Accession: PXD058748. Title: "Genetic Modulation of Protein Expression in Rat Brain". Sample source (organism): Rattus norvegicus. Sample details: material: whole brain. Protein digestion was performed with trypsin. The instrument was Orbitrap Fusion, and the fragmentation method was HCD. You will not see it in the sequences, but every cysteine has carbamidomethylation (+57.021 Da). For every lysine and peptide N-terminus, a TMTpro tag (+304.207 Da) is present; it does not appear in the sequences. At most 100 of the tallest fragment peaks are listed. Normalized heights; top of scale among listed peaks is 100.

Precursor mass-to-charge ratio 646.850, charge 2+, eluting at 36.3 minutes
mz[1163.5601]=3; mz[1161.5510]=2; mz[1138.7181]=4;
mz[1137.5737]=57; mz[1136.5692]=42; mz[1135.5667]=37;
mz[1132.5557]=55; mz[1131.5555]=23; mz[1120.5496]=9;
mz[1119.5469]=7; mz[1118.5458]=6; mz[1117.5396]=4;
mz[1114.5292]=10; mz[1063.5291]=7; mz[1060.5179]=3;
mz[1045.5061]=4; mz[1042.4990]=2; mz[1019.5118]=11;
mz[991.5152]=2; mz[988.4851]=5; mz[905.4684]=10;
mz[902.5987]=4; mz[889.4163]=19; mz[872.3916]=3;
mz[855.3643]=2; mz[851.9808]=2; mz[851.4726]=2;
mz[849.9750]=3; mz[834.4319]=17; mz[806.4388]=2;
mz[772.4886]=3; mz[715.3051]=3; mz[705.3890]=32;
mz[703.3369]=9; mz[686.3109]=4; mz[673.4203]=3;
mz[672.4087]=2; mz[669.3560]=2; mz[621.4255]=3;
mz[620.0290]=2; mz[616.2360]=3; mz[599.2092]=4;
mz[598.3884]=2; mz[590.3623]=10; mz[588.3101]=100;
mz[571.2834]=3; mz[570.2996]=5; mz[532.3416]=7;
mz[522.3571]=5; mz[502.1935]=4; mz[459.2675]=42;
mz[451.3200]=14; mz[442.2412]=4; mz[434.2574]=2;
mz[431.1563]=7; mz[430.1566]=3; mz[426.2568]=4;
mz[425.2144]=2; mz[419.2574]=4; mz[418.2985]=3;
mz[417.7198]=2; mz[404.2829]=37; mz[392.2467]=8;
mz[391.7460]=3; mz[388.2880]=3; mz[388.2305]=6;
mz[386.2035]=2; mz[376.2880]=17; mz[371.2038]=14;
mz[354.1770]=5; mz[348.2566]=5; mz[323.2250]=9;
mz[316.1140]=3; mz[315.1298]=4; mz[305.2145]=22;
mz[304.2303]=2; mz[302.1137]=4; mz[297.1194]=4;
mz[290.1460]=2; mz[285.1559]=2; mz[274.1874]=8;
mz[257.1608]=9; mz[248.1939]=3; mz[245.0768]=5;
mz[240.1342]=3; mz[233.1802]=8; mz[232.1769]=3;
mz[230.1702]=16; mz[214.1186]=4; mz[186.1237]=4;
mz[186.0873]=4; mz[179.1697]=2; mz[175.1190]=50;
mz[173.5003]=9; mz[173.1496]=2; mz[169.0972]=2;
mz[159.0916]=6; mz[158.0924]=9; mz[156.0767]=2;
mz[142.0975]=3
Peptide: VWDEANVR
Confidence in the match: 0.99
Mods: only the fixed ones | Elemental formula: C51[13C]7H90N14[15N]2O17 | Calculated monoisotopic mass: 1291.6845 Da | Share of listed intensity explained: 52% | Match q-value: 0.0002 | Organism: Rattus norvegicus | Precursor neutral mass: 1291.685 Da | Residues the ladder does not order: none
Peak annotations: 158.0924 -> y1-17, 159.0916 -> imm W, 175.1190 -> y1, 186.0873 -> int. AN, 186.1237 -> int. NV-28, 214.1186 -> int. NV, 245.0768 -> int. DE, 257.1608 -> y2-17, 274.1874 -> y2, 285.1559 -> int. ANV, 297.1194 -> int. EAN-18, 302.1137 -> int. WD, 305.2145 -> whole tag, 315.1298 -> int. EAN, 316.1140 -> int. DEA, 371.2038 -> y3-17, 376.2880 -> a1, 388.2305 -> y3, 404.2829 -> b1, 430.1566 -> int. DEAN, 431.1563 -> int. WDE, 442.2412 -> y4-17, 459.2675 -> y4, 502.1935 -> int. WDEA, 570.2996 -> y5-18, 571.2834 -> y5-17, 588.3101 -> y5, 590.3623 -> b2, 686.3109 -> y6-17, 703.3369 -> y6, 705.3890 -> b3, 806.4388 -> a4, 834.4319 -> b4, 872.3916 -> y7-17, 889.4163 -> y7, 905.4684 -> b5, 991.5152 -> a6, 1019.5118 -> b6